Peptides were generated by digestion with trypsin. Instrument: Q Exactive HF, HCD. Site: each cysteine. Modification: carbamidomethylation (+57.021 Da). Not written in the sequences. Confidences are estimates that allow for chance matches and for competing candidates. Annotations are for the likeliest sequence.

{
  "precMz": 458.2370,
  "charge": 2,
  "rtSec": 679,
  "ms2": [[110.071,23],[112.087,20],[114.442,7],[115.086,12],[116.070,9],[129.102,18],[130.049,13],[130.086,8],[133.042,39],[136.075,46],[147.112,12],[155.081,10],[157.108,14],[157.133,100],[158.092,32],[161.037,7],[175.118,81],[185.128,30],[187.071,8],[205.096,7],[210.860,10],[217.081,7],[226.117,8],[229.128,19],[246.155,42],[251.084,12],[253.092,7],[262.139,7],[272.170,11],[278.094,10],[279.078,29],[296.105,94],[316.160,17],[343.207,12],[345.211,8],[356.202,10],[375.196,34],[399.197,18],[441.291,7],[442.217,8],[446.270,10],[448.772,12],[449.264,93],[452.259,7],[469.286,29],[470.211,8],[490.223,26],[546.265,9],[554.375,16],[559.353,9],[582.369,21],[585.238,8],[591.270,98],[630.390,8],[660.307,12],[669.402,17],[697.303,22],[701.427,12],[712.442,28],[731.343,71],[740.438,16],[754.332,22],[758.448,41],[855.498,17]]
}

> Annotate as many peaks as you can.
| m/z | ion |
|---|---|
| 147.112 | y1 +K |
| 262.139 | y2 +D |
| 399.197 | y3 +H |
| 546.265 | y4 +F |
| 660.307 | y5 +N |
| 731.343 | y6 +A |
| 185.128 | b2 +AI |
| 129.102 | y1-H2O |
| 130.086 | y1-NH3 |
| 157.133 | a2 |
| 110.071 | imm H |

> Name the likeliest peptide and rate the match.
  AIANFHDK	99%
Looks chimeric with: CYTDEAR, charge 2, m/z 457.69; its peaks: y1 175.118, y2 246.155, y3 375.196, y4 490.223, y5 591.270, y6 754.332